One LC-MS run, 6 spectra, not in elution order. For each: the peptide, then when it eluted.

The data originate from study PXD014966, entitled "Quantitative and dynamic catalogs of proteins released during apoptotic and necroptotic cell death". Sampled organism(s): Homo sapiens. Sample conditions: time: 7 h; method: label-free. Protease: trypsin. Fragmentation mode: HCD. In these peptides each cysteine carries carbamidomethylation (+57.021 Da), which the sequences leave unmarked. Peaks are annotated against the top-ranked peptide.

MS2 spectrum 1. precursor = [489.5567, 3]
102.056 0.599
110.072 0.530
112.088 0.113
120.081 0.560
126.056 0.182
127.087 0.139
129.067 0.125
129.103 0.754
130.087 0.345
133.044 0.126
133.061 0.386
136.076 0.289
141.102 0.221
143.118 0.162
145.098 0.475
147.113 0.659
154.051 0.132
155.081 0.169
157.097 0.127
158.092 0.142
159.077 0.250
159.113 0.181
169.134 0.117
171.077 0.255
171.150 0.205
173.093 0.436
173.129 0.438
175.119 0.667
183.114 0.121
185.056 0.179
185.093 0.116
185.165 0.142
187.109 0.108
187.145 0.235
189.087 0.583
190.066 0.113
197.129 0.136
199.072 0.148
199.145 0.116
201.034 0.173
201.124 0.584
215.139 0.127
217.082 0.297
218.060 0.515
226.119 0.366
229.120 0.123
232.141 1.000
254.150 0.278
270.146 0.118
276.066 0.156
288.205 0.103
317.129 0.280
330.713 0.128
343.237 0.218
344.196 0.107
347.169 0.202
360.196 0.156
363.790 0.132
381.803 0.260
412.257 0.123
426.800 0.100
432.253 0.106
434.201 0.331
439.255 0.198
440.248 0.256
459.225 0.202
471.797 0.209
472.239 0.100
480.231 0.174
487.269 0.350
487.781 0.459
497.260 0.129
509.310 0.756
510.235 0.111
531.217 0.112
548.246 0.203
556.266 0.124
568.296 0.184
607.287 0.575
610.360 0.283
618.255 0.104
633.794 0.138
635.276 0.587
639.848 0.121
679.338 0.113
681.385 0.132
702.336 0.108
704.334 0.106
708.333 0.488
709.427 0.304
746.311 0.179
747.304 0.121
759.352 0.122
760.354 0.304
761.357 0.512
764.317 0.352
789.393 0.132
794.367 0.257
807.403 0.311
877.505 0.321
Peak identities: 175.119 y1; 232.141 y2; 347.169 y3; 434.201 y4; 548.246 y5; 635.276 y6; 764.317 y7; 218.060 b2; 317.129 b3; 158.092 y1-NH3; 531.217 y5-NH3; 618.255 y6-NH3; 746.311 y7-H2O; 190.066 a2; 102.056 immonium E; 112.088 immonium R-NH3; 133.044 immonium C(cam)
Best match: GCVVTSVESNSN[Deamidated]GR (confidence 99%)
Elution time: 32.4 minutes

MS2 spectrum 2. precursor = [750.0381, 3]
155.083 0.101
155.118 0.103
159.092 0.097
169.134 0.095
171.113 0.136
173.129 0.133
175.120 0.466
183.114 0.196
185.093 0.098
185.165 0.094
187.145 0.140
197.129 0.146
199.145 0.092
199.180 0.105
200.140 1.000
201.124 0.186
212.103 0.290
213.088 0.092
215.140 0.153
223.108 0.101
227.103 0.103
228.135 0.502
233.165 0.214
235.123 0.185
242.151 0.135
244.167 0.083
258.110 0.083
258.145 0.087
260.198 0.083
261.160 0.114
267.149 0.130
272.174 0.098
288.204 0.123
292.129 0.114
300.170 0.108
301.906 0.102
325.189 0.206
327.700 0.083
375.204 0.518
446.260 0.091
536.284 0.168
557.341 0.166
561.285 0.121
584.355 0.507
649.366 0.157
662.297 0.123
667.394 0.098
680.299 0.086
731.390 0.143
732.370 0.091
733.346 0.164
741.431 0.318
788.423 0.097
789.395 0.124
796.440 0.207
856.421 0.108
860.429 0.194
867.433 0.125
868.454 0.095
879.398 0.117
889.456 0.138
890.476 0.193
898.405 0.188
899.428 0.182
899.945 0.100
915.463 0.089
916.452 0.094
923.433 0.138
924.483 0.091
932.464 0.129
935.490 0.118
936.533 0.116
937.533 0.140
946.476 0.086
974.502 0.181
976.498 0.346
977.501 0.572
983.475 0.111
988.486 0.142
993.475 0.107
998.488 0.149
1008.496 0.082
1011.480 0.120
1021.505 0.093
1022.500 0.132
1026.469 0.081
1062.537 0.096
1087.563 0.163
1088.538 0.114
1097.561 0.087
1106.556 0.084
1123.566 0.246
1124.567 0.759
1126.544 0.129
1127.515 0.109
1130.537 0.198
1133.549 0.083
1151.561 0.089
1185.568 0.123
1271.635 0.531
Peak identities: 175.120 y1; 288.204 y2; 584.355 y5; 731.390 y6; 860.429 y7; 988.486 y8; 1151.561 y9; 212.103 b2; 536.284 b5; 649.366 b6; 796.440 b7; 998.488 b9; 1097.561 b10; 667.394 y6-CH4SO; 1133.549 y9-H2O; 292.129 b3-NH3
Best match: PNPNLLFSDVYQEM[Oxidation]PAQLR (confidence 99%)
Elution time: 91.3 minutes

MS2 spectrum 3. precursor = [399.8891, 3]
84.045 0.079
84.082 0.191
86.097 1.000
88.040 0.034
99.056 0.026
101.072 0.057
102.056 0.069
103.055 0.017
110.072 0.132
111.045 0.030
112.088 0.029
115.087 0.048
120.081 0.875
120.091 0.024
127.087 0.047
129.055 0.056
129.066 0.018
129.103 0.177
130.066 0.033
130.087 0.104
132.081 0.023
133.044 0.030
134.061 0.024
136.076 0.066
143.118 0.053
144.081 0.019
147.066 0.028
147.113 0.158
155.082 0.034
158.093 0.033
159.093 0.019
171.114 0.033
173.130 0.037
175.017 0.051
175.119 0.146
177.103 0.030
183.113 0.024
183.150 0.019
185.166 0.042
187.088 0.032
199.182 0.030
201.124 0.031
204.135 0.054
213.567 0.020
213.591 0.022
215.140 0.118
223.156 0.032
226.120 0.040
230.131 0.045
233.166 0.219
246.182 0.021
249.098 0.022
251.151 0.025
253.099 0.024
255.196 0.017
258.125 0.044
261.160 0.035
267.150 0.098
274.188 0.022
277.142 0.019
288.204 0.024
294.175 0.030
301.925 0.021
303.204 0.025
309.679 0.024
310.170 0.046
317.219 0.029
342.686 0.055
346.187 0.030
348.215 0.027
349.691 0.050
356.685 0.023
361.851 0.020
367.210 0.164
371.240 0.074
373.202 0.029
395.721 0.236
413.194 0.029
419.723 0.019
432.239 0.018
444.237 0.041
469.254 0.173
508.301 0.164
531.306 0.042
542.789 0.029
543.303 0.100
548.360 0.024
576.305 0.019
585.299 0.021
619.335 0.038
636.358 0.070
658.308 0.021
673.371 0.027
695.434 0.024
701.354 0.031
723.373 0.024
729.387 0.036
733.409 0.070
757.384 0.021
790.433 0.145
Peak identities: 215.140 y2; 371.240 y3; 508.301 y4; 636.358 y5; 733.409 y6; 367.210 y6 2+; 790.433 y7; 395.721 y7 2+; 469.254 y8 2+; 542.789 y9 2+; 261.160 b2; 619.335 y5-NH3; 310.170 y5-NH3 2+; 233.166 a2; 127.087 GP-CO internal; 155.082 GP internal; 226.120 PQ internal; 84.045 immonium Q-NH3; 86.097 immonium L/I; 101.072 immonium Q; 110.072 immonium H; 112.088 immonium R-NH3; 120.081 immonium F
Best match: LFFGPQHRPV (confidence 99%)
Elution time: 57.1 minutes

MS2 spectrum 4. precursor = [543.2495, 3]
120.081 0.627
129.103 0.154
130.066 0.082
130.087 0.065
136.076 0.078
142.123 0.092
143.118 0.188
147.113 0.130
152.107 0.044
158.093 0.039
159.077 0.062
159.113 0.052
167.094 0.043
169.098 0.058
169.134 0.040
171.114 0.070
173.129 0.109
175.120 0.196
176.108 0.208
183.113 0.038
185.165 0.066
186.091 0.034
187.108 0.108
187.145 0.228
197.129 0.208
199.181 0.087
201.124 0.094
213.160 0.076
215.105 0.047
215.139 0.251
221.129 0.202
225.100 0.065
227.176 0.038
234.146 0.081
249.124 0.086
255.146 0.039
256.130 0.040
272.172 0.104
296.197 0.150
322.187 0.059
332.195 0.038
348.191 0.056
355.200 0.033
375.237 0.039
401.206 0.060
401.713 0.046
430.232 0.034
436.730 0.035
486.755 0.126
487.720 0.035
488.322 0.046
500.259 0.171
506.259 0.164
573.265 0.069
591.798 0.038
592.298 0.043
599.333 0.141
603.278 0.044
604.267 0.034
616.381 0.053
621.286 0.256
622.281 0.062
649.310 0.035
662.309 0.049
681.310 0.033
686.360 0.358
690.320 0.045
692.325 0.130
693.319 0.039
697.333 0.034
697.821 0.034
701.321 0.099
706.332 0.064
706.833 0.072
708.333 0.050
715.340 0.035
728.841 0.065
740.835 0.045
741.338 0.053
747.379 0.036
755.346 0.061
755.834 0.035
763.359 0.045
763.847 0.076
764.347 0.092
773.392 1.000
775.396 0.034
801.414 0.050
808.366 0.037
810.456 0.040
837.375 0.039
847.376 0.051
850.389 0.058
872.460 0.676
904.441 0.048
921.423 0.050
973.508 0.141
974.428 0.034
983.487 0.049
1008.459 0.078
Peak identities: 147.113 y1; 234.146 y2; 348.191 y3; 506.259 y5; 621.286 y6; 692.325 y7; 763.359 y8; 850.389 y9; 921.423 y10; 1008.459 y11; 573.265 y12 2+; 690.320 y14 2+; 740.835 y15 2+; 249.124 b2; 129.103 y1-H2O; 130.087 y1-NH3; 603.278 y6-H2O; 604.267 y6-NH3; 681.310 y14-H2O 2+; 847.376 b8-H2O; 221.129 a2; 120.081 immonium F; 741.338 y15 2+ 13C
Best match: FTFSHSASAAN[Deamidated]GTNSK (confidence 99%)
Elution time: 33.2 minutes

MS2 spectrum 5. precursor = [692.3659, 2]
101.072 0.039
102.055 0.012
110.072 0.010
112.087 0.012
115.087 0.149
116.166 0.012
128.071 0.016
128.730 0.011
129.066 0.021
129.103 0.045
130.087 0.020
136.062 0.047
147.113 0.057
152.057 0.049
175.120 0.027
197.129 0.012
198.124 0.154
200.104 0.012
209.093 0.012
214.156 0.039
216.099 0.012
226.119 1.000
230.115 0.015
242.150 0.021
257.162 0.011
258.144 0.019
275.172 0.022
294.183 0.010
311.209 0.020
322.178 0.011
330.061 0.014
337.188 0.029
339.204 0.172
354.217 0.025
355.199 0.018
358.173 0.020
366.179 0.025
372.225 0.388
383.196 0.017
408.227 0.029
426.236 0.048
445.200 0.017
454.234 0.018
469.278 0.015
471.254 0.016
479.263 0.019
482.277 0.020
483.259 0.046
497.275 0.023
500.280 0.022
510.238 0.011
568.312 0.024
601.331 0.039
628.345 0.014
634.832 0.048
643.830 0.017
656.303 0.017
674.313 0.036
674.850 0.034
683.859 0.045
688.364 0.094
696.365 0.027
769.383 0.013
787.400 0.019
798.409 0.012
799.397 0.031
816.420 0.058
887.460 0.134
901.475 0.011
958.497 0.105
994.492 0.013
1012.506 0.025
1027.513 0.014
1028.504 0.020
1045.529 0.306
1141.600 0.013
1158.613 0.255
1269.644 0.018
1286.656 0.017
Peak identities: 147.113 y1; 275.172 y2; 372.225 y3; 500.280 y4; 601.331 y5; 688.364 y6; 816.420 y7; 887.460 y8; 958.497 y9; 1045.529 y10; 1158.613 y11; 226.119 b2; 339.204 b3; 426.236 b4; 497.275 b5; 568.312 b6; 696.365 b7; 1012.506 b10; 129.103 y1-H2O; 130.087 y1-NH3; 257.162 y2-H2O; 258.144 y2-NH3; 354.217 y3-H2O; 355.199 y3-NH3; 483.259 y4-NH3; 798.409 y7-H2O; 799.397 y7-NH3; 1027.513 y10-H2O; 1028.504 y10-NH3; 1269.644 y12-NH3; 634.832 y12-H2O 2+; 209.093 b2-NH3; 322.178 b3-NH3; 408.227 b4-H2O; 479.263 b5-H2O; 994.492 b10-H2O; 198.124 a2; 311.209 a3; 469.278 a5; 683.859 precursor-NH3 2+; 200.104 AQ internal; 214.156 QI-CO internal; 216.099 QS internal; 230.115 TQ internal; 242.150 QI internal; 358.173 SAAQ internal; 101.072 immonium Q
Best match: PQISAAQSTQPQK (confidence 99%)
Elution time: 24.7 minutes

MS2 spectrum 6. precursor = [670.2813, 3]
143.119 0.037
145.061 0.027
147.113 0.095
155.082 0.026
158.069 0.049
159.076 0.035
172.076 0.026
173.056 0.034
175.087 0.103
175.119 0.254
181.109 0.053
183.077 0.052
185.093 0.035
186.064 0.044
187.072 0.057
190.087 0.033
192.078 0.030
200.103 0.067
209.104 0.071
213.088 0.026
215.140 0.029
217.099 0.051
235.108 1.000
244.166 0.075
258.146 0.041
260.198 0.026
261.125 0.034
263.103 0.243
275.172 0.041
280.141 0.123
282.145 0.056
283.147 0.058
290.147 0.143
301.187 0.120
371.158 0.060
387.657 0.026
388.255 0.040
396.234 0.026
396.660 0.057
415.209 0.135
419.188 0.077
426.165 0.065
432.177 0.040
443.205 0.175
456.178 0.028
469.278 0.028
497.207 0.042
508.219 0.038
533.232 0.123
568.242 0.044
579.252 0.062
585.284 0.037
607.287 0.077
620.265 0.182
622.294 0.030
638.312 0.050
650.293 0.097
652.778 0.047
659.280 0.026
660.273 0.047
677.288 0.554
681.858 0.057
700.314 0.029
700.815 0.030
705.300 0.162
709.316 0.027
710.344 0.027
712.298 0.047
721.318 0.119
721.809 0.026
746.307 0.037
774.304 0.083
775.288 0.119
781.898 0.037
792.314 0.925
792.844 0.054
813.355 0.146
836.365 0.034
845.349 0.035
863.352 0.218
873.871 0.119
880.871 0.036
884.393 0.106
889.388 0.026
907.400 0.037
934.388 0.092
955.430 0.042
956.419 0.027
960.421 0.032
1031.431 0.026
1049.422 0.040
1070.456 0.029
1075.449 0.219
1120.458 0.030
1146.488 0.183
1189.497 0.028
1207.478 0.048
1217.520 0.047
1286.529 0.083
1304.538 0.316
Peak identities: 175.119 y1; 290.147 y2; 419.188 y3; 533.232 y4; 620.265 y5; 677.288 y6; 792.314 y7; 396.660 y7 2+; 863.352 y8; 432.177 y8 2+; 934.388 y9; 1049.422 y10; 1120.458 y11; 1207.478 y12; 1304.538 y13; 652.778 y13 2+; 873.871 y17 2+; 263.103 b2; 426.165 b3; 497.207 b4; 568.242 b5; 705.300 b6; 889.388 b8; 960.421 b9; 1075.449 b10; 1146.488 b11; 1217.520 b12; 659.280 y6-H2O; 774.304 y7-H2O; 775.288 y7-NH3; 387.657 y7-H2O 2+; 845.349 y8-H2O; 1286.529 y13-H2O; 712.298 y14-H2O 2+; 235.108 a2; 145.061 GS internal; 159.076 SA internal; 173.056 N[Deamidated]G internal; 181.109 AH-CO internal; 185.093 PS internal; 187.072 AD internal; 209.104 AH internal; 280.141 AAH internal; 371.158 PSAD internal; 443.205 YAAH internal
Best match: DFYAAHPSADAAN[Deamidated]GSNEDR (confidence 99%)
Elution time: 37.3 minutes